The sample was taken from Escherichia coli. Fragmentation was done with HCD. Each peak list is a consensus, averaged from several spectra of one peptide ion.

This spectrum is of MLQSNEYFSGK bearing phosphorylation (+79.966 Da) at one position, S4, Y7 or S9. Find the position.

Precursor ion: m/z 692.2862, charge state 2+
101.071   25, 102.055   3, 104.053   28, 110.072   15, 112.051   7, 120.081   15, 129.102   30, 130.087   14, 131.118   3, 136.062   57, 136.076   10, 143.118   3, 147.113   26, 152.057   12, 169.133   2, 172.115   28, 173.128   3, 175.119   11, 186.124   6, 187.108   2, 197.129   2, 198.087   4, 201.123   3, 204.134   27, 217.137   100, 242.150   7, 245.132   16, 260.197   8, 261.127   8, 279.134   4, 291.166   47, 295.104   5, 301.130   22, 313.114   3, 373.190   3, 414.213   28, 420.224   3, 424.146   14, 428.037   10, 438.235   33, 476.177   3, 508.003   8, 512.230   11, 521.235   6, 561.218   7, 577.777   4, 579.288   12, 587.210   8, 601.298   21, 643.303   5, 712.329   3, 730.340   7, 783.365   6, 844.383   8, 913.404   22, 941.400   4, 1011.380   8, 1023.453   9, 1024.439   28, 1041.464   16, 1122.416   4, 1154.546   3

With the modification at S4, the peptide reads MLQS(+79.97)NEYFSGK. The assignment to S4 agrees with y(5) at 601.298, y(6) at 730.340 and y(7) at 844.383, while the assignment to Y7 does not. On the basis of y(3) at 291.166, y(4) at 438.235 and y(5) at 601.298, the site that fits is S4, not S9.

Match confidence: almost certain
Ions assigned:
  101.071 imm(Q)
  102.055 imm(E)
  104.053 imm(M)
  120.081 imm(F)
  129.102 y(1)-H2O
  130.087 y(1)-NH3
  136.076 imm(Y)
  147.113 y(1)
  186.124 y(2)-H2O
  187.108 y(2)-NH3
  204.134 y(2)
  217.137 a(2)
  242.150 int. LQ
  245.132 b(2)
  291.166 y(3)
  373.190 b(3)
  420.224 y(4)-H2O
  438.235 y(4)
  521.235 y(9)-H3PO4++
  561.218 y(9)-H2O++
  577.777 y(10)-H3PO4++
  601.298 y(5)
  643.303 precursor-H3PO4++
  712.329 y(6)-H2O
  730.340 y(6)
  844.383 y(7)
  913.404 y(8)-H3PO4
  1011.380 y(8)
  1041.464 y(9)-H3PO4
  1122.416 y(9)-NH3
  1154.546 y(10)-H3PO4